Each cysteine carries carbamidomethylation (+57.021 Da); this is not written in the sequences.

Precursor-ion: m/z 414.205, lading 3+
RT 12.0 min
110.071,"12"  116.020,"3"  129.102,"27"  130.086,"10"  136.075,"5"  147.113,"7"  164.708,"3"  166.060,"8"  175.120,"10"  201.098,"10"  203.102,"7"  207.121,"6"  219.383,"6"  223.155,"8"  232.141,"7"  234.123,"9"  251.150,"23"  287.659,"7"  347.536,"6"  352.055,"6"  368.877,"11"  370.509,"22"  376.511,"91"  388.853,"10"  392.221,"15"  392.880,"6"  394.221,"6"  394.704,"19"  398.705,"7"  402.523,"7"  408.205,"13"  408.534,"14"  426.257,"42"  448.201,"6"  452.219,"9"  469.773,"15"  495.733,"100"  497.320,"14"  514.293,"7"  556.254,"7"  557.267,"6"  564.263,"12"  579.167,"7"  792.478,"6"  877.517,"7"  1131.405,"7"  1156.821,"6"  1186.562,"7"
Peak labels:
* 175.120 = y1
* 232.141 = y2
* 287.659 = y5²⁺
* 394.704 = y7²⁺
* 452.219 = y8²⁺
* 495.733 = y9²⁺
* 564.263 = y10²⁺
* 376.511 = y10³⁺
* 251.150 = b2
* 223.155 = a2
* 408.205 = p-H2O³⁺
* 408.534 = p-NH3³⁺
* 110.071 = imm(H)
Matches:
1. LHSDVDRGEGR - 99%
Mods: none
Elemental formula: C49H81N19O19
Calculated mass: 1239.5956 Da
Matched intensity: 49%
Order not fixed by the main ion series: V5-D6, R7-E9

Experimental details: Spectra were acquired by HCD fragmentation. These are synthetic peptides, not a digest.